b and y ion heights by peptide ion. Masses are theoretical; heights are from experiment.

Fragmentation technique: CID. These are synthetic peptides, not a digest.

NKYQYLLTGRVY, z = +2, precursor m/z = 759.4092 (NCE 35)
243.1452; 7 "b2" / 281.1496; 1 "y2" / 406.2085; 21 "b3" / 437.2507; 5 "y3" / 494.2722; 33 "y4" / 534.2671; 6 "b4" / 541.2875; 2 "b9 2+" / 595.3198; 55 "y5"
619.3380; 62 "b10 2+" / 638.3402; 3 "y10 2+" / 668.8723; 100 "b11 2+" / 697.3304; 11 "b5" / 702.3877; 26 "y11 2+" / 708.4039; 59 "y6" / 810.4145; 18 "b6" / 821.4880; 43 "y7"
923.4985; 26 "b7" / 984.5513; 60 "y8" / 1024.5463; 20 "b8" / 1081.5676; 4 "b9" / 1112.6099; 74 "y9" / 1237.6688; 4 "b10" / 1275.6732; 86 "y10" / 1336.7372; 1 "b11"

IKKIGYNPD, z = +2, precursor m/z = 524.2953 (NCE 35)
231.0975; 74 "y2" / 242.1863; 17 "b2" / 345.1405; 18 "y3" / 352.2287; 2 "b6 2+" / 370.2813; 10 "b3" / 409.2502; 2 "b7 2+" / 457.7766; 16 "b8 2+" / 467.7533; 54 "y8 2+"
483.3653; 32 "b4" / 508.2038; 3 "y4" / 540.3868; 4 "b5" / 565.2253; 6 "y5" / 678.3093; 20 "y6" / 703.4501; 26 "b6" / 806.4043; 100 "y7" / 817.4930; 70 "b7"
934.4993; 8 "y8"

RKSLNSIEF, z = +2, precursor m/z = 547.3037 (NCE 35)
166.0863; 8 "y1" / 243.1634; 4 "b4 2+" / 285.2033; 3 "b2" / 295.1288; 8 "y2" / 343.7008; 2 "b6 2+" / 372.2354; 3 "b3" / 400.2429; 12 "b7 2+" / 408.2129; 14 "y3"
464.7642; 100 "b8 2+" / 469.2531; 5 "y8 2+" / 485.3195; 6 "b4" / 495.2449; 2 "y4" / 599.3624; 8 "b5" / 686.3944; 6 "b6" / 722.3719; 1 "y6" / 799.4785; 67 "b7"
928.5211; 10 "b8"

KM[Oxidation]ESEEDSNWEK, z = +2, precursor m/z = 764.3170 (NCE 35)
276.1376; 14 "b2" / 462.2347; 14 "y3" / 576.2776; 7 "y4" / 621.2549; 7 "b5" / 663.3097; 100 "y5" / 691.2643; 21 "b11 2+" / 700.2695; 36 "y11 2+" / 750.2974; 14 "b6"
778.3366; 29 "y6" / 865.3244; 57 "b7" / 907.3792; 36 "y7" / 1036.4218; 21 "y8" / 1066.3993; 14 "b9" / 1123.4539; 43 "y9" / 1252.4965; 64 "y10" / 1381.5212; 21 "b11"
1399.5319; 57 "y11"